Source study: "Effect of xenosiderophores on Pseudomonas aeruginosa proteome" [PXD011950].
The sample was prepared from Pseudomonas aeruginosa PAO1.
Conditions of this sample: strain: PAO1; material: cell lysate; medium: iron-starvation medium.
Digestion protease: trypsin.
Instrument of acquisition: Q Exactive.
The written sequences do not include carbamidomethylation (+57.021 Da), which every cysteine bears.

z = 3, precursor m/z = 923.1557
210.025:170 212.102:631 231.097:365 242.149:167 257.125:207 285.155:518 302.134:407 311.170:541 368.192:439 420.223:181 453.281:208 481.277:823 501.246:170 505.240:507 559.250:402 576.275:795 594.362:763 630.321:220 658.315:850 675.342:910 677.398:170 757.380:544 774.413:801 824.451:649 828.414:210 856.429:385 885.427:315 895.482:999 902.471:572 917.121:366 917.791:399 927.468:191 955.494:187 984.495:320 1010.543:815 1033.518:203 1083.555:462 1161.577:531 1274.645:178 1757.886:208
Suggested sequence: AVNYGAVVGAMGALQQAGVPNVGLITEAP
Posterior probability: 0.90
Competing matches: none close
Elemental formula: C122H199N33O38S
Calculated monoisotopic mass: 2766.4375 Da
Matched intensity: 74%
Species: Pseudomonas aeruginosa
Order not shown by the fragments: A1-N3, Y4-G5, G9-A10, G12-A13, Q15-V19, P20-P29
Assignments:
212.102 internal PN
231.097 internal TE
242.149 internal LQ
257.125 internal QQ
285.155 b3
302.134 internal TEA
311.170 internal VPN
368.192 internal GVPN
481.277 internal PNVGL
505.240 b5
559.250 b6-NH3
576.275 b6
594.362 internal PNVGLI
658.315 b7-NH3
675.342 b7
757.380 b8-NH3
774.413 b8
895.482 y9-H2O
902.471 b10
1010.543 y10
1033.518 b11
1161.577 b13
1274.645 b14
1757.886 b19